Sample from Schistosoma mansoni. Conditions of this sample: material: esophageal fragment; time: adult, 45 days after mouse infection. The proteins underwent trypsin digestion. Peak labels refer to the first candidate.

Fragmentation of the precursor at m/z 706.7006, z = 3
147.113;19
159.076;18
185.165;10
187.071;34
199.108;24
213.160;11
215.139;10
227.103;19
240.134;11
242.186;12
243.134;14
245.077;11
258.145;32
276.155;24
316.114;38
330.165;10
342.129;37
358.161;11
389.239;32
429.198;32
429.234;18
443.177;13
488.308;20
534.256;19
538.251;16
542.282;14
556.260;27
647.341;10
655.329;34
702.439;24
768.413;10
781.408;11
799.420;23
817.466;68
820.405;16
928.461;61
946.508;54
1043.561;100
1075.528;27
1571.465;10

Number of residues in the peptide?
18 residues long.

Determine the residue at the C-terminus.
Lysine, K.

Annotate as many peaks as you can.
{"147.113": "y1+ +K", "276.155": "y2+ +E", "389.239": "y3+ +I", "488.308": "y4+ +V", "702.439": "y6+ +TL", "817.466": "y7+ +D", "946.508": "y8+ +E", "1043.561": "y9+ +P", "187.071": "b2+ +AD", "316.114": "b3+ +E", "429.198": "b4+ +L", "542.282": "b5+ +L", "799.420": "b7+ +KE", "928.461": "b8+ +E", "1075.528": "b9+ +F", "258.145": "y2-H2O+", "781.408": "b7-H2O+", "159.076": "a2+", "185.165": "int(LV-CO)", "199.108": "int(PE-CO)", "213.160": "int(LV)", "215.139": "int(TL)", "227.103": "int(PE)", "242.186": "int(LK)", "243.134": "int(EL)", "245.077": "int(DE)", "330.165": "int(DTL)", "342.129": "int(PED)", "358.161": "int(DEL)", "429.234": "int(DTLV)", "443.177": "int(PEDT)", "534.256": "int(KEEF)", "556.260": "int(PEDTL)", "655.329": "int(PEDTLV)"}

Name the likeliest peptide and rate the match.
ADELLKEEFPEDTLVIEK
Conf.: 99%

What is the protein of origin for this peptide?
Spectrin alpha chain (A0A5K4F8H0), residues 214 to 231.